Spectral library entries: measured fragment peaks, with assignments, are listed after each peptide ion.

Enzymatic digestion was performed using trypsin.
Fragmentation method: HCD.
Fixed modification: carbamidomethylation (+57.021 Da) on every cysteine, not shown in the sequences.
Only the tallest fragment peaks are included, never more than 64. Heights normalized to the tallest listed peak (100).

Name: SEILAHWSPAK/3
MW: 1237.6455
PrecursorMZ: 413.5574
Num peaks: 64
129.103 55 y1-18
130.066 6
130.086 42 y1-17
136.076 34
141.103 6
144.065 6
147.113 52 y1
154.050 26
157.134 7 internal LA-28
159.091 9 imm W
171.077 30
175.120 11
181.109 6 internal AH-28
185.128 7 internal LA
189.087 100 a2
197.129 16
199.181 38 internal IL-28
200.139 13 y2-18
201.124 11 y2-17
209.103 16 internal AH
215.139 22
217.082 45 b2
218.151 9 y2
223.793 7
227.176 22 internal IL
228.134 6
251.150 19
260.199 12
300.195 13
310.159 6
315.203 24 y3
321.169 13
322.188 15 internal LAH
324.147 10 internal HW
349.163 18
357.687 6
363.188 30 y6^2
395.179 15
397.257 8
398.711 27 y7^2
402.236 24 y4
404.232 10
407.461 6
411.182 9 internal HWS
435.272 7 internal ILAH
451.255 9
455.255 33 y8^2
455.750 14
472.290 7
482.213 11 internal AHWS
510.336 6
511.337 6
511.788 8 y9^2
567.316 13 y10-18^2
582.284 10
588.317 27 y5
595.298 8
599.390 15
609.770 6
708.385 8
725.377 22 y6
730.421 6
796.415 30 y7
909.498 15 y8
Estimated probability: 99%